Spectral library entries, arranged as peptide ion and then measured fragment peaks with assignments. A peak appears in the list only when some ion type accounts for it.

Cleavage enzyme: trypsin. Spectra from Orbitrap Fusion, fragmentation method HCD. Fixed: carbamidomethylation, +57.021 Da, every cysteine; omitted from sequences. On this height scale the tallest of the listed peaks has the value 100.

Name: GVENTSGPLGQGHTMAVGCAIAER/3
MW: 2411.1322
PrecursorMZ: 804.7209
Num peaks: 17
157.096 88 b2
175.117 69 y1
286.137 53 b3
375.196 41 y3
501.225 38 b5
776.363 100 y7
779.359 46 y15^2
875.430 55 y8
884.425 54 y17^2
884.927 73 y17^2+i
912.935 68 y18^2
913.436 90 y18^2+i
946.465 58 y9
947.441 60 y19-H2O^2
956.451 61 y19^2
1077.505 51 y10
1178.552 49 y11
Match confidence: very strong, 99%

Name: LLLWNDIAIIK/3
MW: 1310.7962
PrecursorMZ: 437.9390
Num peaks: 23
129.102 32 y1-H2O
130.086 25 y1-NH3
147.113 59 y1
157.133 36 int IA-CO
159.092 34 immonium W
185.128 24 int IA
199.180 89 a2
227.175 63 b2
242.186 8 y2-H2O
260.197 68 y2
272.176 23 int LW-CO
298.212 8 int IAI
300.154 8 int DIA
300.171 23 int LW
301.128 8 int WN
340.260 20 b3
373.281 15 y3
416.157 21 int WND
444.318 100 y4
526.339 8 b4
529.242 21 int LWND
557.405 12 y5
755.408 10 b6
Match confidence: very strong, 99%

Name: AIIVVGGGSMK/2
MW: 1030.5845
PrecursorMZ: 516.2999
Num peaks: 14
129.102 48 y1-H2O
130.086 15 y1-NH3
147.112 29 y1
157.133 100 a2
185.127 81 b2
185.164 39 int IV-CO
213.159 25 int IV
214.118 14 int VGG
298.211 53 b3
397.279 13 b4
536.247 56 y6
635.316 92 y7
734.383 49 y8
847.466 52 y9
Match confidence: very strong, 99%

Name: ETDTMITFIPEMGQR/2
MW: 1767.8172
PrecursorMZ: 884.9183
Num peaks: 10
175.118 22 y1
429.159 33 b4-H2O
447.169 13 b4
491.236 18 y4
700.306 14 y6-NH3
717.331 100 y6
830.415 25 y7
977.481 32 y8
1078.530 76 y9
1191.611 34 y10
Match confidence: very strong, 99%